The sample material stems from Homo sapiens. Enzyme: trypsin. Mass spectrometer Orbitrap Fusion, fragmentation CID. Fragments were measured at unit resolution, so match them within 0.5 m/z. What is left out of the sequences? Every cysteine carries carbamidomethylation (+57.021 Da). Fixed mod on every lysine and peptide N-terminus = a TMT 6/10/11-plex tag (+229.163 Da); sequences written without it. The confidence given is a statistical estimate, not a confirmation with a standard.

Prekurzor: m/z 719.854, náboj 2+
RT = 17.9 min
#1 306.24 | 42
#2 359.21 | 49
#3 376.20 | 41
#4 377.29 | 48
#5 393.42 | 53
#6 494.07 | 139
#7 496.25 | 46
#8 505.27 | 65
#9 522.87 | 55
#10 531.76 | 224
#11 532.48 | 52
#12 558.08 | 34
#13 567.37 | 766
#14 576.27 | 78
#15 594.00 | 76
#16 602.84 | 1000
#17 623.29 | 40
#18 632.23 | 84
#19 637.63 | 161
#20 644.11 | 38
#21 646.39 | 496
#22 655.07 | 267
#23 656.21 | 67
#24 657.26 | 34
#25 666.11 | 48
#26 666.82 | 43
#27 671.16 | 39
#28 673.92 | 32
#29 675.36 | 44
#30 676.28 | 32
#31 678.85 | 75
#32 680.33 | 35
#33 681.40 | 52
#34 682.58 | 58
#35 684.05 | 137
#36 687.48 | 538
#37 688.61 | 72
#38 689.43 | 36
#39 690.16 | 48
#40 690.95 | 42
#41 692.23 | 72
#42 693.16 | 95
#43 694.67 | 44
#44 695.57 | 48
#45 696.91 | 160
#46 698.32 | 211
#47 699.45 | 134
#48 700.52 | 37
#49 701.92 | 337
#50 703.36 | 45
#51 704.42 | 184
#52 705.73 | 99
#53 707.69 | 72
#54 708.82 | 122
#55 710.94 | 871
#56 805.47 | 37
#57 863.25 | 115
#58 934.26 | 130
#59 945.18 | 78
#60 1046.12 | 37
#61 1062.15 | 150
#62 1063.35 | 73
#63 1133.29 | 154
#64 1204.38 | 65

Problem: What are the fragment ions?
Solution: 704.42 is y_8, 945.18 is y_11 +PSG, 494.07 is b_2 +YT, 863.25 is b_6, 934.26 is b_7 +A, 1062.15 is b_9 +GA, 1133.29 is b_10 +A, 1204.38 is b_11 +A, 558.08 is y_7-H2O, 710.94 is parent-H2O²⁺, 1063.35 is b_9 M+1

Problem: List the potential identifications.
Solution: YTPSGQAGAAASE
Probability correct: 0.99
Next best: nothing close

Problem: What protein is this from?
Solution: Fructose-bisphosphate aldolase A (ALDOA, P04075), residues 343 to 355.

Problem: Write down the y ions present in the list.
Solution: y8 and y11.